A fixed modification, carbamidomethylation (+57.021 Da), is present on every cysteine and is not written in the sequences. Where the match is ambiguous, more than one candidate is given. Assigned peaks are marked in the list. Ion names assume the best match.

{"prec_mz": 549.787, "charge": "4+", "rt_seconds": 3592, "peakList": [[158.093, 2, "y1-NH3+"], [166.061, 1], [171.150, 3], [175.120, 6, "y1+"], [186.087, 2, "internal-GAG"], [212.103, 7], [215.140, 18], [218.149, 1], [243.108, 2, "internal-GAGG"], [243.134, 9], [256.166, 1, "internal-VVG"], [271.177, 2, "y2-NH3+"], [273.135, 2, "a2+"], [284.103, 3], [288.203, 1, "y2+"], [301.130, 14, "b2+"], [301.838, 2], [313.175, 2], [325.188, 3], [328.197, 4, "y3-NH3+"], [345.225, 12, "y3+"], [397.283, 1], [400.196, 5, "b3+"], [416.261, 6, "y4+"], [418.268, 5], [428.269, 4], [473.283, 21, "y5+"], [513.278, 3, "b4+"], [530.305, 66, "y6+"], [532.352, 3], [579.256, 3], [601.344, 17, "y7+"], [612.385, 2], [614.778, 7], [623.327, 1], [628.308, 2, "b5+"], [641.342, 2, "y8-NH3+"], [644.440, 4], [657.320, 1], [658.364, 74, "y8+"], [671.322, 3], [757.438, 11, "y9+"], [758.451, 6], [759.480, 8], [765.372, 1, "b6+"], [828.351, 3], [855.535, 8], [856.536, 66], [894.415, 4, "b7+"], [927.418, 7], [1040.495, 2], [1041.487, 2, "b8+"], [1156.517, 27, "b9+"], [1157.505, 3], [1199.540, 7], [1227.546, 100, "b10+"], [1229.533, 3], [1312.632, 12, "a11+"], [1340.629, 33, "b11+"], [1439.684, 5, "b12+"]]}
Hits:
  YHVIDHEFDAIVVGAGGAGLR: 0.99
Modifications: none
Theoretical neutral mass: 2195.1124 Da
Explained intensity: 69%
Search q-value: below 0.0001
Neutral mass: 2195.119 Da
Stretches of unproven order: Y1-H2

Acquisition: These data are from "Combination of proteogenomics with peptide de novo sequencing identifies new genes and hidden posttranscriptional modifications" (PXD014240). The sample under study is from Sordaria macrospora. Cleaved with trypsin.